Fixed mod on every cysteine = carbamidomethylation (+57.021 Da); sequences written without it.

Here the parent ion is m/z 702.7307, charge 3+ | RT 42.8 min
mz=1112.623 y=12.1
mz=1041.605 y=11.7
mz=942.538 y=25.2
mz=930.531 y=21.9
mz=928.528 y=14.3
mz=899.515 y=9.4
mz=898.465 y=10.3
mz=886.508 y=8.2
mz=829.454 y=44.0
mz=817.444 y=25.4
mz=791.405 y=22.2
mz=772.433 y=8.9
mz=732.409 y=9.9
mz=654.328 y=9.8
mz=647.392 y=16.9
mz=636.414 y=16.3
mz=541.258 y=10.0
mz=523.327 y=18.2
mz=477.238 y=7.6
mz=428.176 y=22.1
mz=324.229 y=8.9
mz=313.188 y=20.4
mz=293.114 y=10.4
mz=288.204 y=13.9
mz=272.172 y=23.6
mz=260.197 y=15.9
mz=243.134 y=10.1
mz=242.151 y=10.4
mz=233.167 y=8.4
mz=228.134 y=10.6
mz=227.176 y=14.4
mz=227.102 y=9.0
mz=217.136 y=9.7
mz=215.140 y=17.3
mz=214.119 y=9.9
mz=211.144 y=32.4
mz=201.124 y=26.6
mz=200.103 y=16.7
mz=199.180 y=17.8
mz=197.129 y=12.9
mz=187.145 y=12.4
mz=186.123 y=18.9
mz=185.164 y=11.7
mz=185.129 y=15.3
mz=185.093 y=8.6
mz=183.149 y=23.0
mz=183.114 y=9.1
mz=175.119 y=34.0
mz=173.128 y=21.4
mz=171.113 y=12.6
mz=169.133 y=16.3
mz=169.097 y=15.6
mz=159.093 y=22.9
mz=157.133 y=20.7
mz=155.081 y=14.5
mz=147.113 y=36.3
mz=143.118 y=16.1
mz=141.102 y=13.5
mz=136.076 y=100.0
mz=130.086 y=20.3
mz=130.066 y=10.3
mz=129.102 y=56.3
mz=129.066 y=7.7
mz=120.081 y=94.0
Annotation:
ion	m/z
y1 +K	147.113
y2 +I	260.197
y3(2+) +L	187.145
y7	817.444
y8 +I	930.531
b2 +QA	200.103
b3 +L	313.188
b5 +PL	523.327
b6 +I	636.414
y1-H2O	129.102
y1-NH3	130.086
Best hit: QALPLIPGSGEIINTDNLIK (90%)
Modified residues: none; Calculated mass: 2105.1732 Da; Bonds covered: 9 of 19; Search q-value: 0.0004; From protein: ATP-binding cassette sub-family D member 3 (ABCD3, Q5F4B9); Position in protein: 423-442; Protein's organism: Gallus gallus; Order not shown by the fragments: Q1-A2, P4-L5, P7-I12, N14-N17

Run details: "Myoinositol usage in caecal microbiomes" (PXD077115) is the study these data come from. The analysed material came from Gallus gallus. Experimental condition: material: enrichment culture cell pellet from caecal digesta; treatment: 13C-labelled myo-inositol, 1 mM; dose: 1 mM; time: 8 hour incubation; medium: anaerobic minimal medium, 39 °C. Proteolysis: trypsin. Which instrument and fragmentation? Q Exactive HF and HCD.